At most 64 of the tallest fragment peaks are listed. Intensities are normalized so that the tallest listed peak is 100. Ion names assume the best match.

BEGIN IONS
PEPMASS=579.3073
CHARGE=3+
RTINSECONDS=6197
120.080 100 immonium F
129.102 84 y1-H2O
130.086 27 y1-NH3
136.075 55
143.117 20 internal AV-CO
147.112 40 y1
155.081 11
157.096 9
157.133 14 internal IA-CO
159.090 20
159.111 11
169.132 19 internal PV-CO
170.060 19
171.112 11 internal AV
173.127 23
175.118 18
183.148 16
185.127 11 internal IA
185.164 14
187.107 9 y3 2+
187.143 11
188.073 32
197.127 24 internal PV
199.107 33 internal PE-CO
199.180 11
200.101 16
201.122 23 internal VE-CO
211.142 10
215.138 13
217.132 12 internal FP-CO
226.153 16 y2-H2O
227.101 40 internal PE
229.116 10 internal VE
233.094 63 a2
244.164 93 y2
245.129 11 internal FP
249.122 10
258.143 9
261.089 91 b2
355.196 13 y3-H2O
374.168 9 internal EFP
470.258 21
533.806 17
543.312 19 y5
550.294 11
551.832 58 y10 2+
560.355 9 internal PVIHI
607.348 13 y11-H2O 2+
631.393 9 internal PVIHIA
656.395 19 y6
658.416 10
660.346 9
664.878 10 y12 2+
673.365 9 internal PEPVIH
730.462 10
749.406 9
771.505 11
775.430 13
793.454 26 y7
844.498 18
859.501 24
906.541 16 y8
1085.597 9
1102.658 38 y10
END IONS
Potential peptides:
1) MEFPEPVIHIAVEPK (99%)
Monoisotopic mass: 1734.9015 Da
Precursor error: -0.8 ppm
Bonds covered: 10 of 14

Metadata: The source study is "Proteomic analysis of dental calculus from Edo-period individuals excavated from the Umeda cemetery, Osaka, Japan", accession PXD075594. Sample conditions: organism: Homo sapiens; material: dental calculus (archaeological). Peptides were generated by digestion with trypsin. MS/MS on Q Exactive Plus, fragmentation by HCD.